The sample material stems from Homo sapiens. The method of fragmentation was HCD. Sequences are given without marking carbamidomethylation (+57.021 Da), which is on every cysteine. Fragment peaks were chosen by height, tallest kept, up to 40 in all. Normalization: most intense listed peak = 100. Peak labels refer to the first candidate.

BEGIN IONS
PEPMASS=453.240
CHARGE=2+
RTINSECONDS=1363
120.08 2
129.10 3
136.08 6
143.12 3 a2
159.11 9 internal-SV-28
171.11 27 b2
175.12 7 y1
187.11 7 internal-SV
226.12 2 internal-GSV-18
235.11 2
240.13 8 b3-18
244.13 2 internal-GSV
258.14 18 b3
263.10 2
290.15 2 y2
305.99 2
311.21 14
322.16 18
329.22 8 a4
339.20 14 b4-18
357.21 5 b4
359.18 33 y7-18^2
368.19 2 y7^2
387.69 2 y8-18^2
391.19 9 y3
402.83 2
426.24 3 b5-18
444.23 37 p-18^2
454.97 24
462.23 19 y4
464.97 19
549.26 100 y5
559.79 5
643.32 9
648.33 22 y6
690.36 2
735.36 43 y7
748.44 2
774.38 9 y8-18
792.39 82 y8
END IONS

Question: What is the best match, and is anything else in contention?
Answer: IGSVSATDR (confidence 0.99)

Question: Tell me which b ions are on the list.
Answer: b2, b3 and b4.

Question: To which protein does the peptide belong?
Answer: Protocadherin beta-15 (PCDHB15, Q9Y5E8), residues 470 to 478 (other genes whose proteins hold it: 13).

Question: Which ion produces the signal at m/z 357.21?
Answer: m/z 357.21 is due to b4, that is, the first 4 residues (IGSV), charge 1+.

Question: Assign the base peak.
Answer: The ion y5 accounts for m/z 549.26: the last 5 residues (SATDR), charge 1+.